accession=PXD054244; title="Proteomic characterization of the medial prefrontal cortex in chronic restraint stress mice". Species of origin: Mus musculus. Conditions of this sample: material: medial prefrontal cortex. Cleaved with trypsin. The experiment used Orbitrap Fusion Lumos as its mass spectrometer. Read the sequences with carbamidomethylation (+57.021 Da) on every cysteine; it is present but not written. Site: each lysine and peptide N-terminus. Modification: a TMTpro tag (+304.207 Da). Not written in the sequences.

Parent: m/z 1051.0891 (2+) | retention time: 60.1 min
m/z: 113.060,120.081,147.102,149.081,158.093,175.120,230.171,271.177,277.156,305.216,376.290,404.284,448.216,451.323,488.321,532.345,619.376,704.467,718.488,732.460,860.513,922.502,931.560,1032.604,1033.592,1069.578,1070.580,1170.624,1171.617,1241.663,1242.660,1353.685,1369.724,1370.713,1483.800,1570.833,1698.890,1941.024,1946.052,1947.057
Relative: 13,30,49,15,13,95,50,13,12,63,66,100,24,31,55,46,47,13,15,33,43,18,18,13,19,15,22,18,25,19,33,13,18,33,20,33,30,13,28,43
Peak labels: 175.12 is y1, 488.32 is y4, 922.50 is y8, 1069.58 is y9, 1170.62 is y10, 1241.66 is y11, 1369.72 is y12, 404.28 is b1, 532.35 is b2, 619.38 is b3, 732.46 is b4, 860.51 is b5, 931.56 is b6, 1032.60 is b7, 158.09 is y1-NH3, 271.18 is y2-NH3, 376.29 is a1, 704.47 is a4, 120.08 is imm(F), 305.22 is intact tag
Best match: VQSLQATFGTFESLLR
Reliability: very strong
Modified residues: only the fixed ones
Calculated monoisotopic mass: 2100.1540 Da
Matched intensity: 59%
Bond coverage: 10 of 15
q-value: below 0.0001
Protein: Cytoskeleton-associated protein 4 (Ckap4, Q8BMK4)
Precursor neutral mass: 2100.164 Da
Stretches of unproven order: G9-E12, S13-L15